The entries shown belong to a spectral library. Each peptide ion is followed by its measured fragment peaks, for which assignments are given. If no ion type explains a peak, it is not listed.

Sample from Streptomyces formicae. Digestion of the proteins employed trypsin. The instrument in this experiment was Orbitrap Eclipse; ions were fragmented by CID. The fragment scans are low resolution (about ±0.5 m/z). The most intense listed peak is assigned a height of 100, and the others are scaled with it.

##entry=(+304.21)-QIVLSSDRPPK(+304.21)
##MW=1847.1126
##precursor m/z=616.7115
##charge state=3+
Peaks
401.28(76) y4²⁺; 451.36(31) y1; 546.38(16) b2; 548.32(17) y2; 602.37(100) y8²⁺ or b8²⁺; 610.87(44) parent-H2O³⁺; 645.48(83) y3 or b3; 708.43(25) y10²⁺; 758.53(29) b4; 1047.64(38) b7
Conf.: 99%

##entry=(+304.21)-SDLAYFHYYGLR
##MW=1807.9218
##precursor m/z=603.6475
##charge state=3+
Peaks
345.18(10) y3; 404.78(40) y6²⁺; 478.23(27) y7²⁺; 507.32(47) b2; 508.36(56) y4; 509.25(13) y4 iso1; 560.99(22) b7-H2O²⁺; 569.83(48) b7²⁺; 620.39(20) b3; 671.40(100) y5;
672.34(25) y5 iso1; 691.48(82) b4; 692.50(13) b4 iso1; 761.38(11) b10²⁺; 808.46(75) y6; 809.45(25) y6 iso1; 817.88(10) b11²⁺; 854.45(66) b5; 855.47(15) b5 iso1; 955.50(34) y7;
956.44(14) y7 iso1; 1001.59(55) b6; 1002.61(19) b6 iso1
Conf.: 99%

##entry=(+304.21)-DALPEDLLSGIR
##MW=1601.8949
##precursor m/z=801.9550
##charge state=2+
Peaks
420.26(40) b1; 473.32(6) b2-H2O; 491.31(23) b2; 576.44(7) a3; 604.40(66) b3; 658.45(100) y6; 659.36(7) y6 iso1; 773.53(17) y7; 792.96(25) parent-H2O²⁺; 830.50(11) b5;
945.48(83) b6; 946.44(8) b6 iso1; 999.61(77) y9; 1000.62(17) y9 iso1; 1058.63(9) b7; 1112.71(16) y10; 1171.77(12) b8; 1172.66(4) b8 iso1; 1183.66(67) y11; 1258.75(4) b9;
1428.79(14) b11; 1429.81(4) b11 iso1
Conf.: 99%

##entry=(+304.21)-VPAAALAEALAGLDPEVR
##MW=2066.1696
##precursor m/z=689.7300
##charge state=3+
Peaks
500.26(34) y4; 514.21(9) b8²⁺; 549.93(51) b9²⁺; 606.42(71) b10²⁺; 615.36(41) y5; 616.29(8) y5 iso1; 632.91(3) b11-H2O²⁺; 641.93(100) b11²⁺; 670.54(59) b12²⁺; 726.93(51) b13²⁺;
728.38(16) y6; 785.43(67) y7; 786.41(17) y7 iso1; 856.46(14) y8; 857.43(2) y8 iso1; 946.99(3) b17²⁺; 969.49(2) y9
Conf.: 99%

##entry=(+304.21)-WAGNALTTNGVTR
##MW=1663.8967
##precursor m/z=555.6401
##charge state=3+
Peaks
276.18(6) y2; 402.77(32) b5²⁺; 431.25(6) y8²⁺; 432.33(15) y4; 459.24(33) b6²⁺; 509.77(25) b7²⁺; 544.33(100) b2-H2O; 546.31(11) y5; 549.82(45) parent-H2O³⁺; 619.31(4) b3;
647.38(21) y6; 648.29(11) y6 iso1; 695.87(9) b11²⁺; 733.41(7) b4; 745.92(4) b12²⁺; 748.42(45) y7; 749.42(26) y7 iso1; 804.50(19) b5; 805.41(9) b5 iso1; 844.52(4) y8-NH3;
861.48(7) y8; 917.53(6) b6
Conf.: 99%

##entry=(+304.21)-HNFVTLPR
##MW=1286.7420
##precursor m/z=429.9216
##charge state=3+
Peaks
221.69(4) b1²⁺; 272.19(5) y2; 278.67(58) b2²⁺; 352.15(100) b3²⁺; 385.25(9) y3; 386.22(2) y3 iso1; 401.74(42) b4²⁺; 414.37(3) a1; 442.24(23) b1; 443.16(9) b1 iso1;
452.27(4) b5²⁺; 486.30(84) y4; 487.23(19) y4 iso1; 556.34(8) b2; 585.40(61) y5; 586.39(17) y5 iso1; 732.47(8) y6; 733.48(3) y6 iso1; 846.44(2) y7
Conf.: 98%